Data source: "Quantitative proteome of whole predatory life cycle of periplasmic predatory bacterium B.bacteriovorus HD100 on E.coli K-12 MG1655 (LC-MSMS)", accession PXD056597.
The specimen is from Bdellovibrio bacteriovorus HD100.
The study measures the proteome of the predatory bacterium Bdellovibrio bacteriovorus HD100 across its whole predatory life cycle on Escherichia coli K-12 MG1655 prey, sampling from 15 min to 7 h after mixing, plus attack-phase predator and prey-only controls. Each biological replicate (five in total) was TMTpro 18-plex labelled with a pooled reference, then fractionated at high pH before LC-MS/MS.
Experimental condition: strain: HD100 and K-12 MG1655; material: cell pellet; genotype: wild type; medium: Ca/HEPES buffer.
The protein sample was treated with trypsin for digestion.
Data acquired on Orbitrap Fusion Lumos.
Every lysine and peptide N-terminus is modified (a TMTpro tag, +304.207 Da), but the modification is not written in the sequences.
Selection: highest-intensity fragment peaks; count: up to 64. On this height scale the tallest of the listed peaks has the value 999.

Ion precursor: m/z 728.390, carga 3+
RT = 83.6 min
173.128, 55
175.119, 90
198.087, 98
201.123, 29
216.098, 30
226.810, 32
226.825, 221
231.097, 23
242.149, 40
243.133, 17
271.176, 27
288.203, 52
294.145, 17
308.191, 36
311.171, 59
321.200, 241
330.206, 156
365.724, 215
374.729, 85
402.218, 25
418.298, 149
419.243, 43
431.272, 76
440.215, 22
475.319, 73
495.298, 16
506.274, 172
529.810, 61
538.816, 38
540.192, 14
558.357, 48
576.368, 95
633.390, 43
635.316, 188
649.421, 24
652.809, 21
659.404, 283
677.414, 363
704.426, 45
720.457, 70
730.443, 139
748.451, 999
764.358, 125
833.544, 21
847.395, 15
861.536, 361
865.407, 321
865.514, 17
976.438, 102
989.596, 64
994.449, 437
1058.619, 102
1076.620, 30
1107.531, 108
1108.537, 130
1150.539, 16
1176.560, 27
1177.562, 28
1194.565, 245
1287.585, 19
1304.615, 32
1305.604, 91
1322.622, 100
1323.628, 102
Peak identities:
m/z 173.128: int(SI-CO)
m/z 175.119: y1
m/z 198.087: int(QS-H2O)
m/z 201.123: int(SI)
m/z 216.098: int(QS)
m/z 231.097: int(ET)
m/z 242.149: int(IQ)
m/z 243.133: int(IE)
m/z 271.176: y2-NH3
m/z 288.203: y2
m/z 402.218: y3-NH3
m/z 418.298: b1
m/z 419.243: y3
m/z 475.319: b2
m/z 506.274: y4
m/z 558.357: b3-H2O
m/z 576.368: b3
m/z 635.316: y5
m/z 649.421: a4
m/z 652.809: y11-H2O++
m/z 659.404: b4-H2O
m/z 677.414: b4
m/z 720.457: a5
m/z 730.443: b5-H2O
m/z 748.451: b5
m/z 764.358: y6
m/z 833.544: a6
m/z 847.395: y7-H2O
m/z 861.536: b6
m/z 865.407: y7
m/z 976.438: y8-H2O
m/z 989.596: b7
m/z 994.449: y8
m/z 1058.619: b8-H2O
m/z 1076.620: b8
m/z 1107.531: y9
m/z 1108.537: y9 isotope
m/z 1176.560: y10-H2O
m/z 1177.562: y10-H2O isotope
m/z 1194.565: y10
m/z 1304.615: y11-H2O
m/z 1305.604: y11-NH3
m/z 1322.622: y11
m/z 1323.628: y11 isotope
Shortlist:
1) IGTTAIQSIETEESMIR	0.99
Molecular formula: C86[13C]7H160N22[15N]2O33S; Protein match: Protein-tyrosine phosphatase 2 (Bd1204, Q6MNP0); Position in protein: 148-164; Taxon: Bdellovibrio bacteriovorus; Measured neutral mass: 2182.148 Da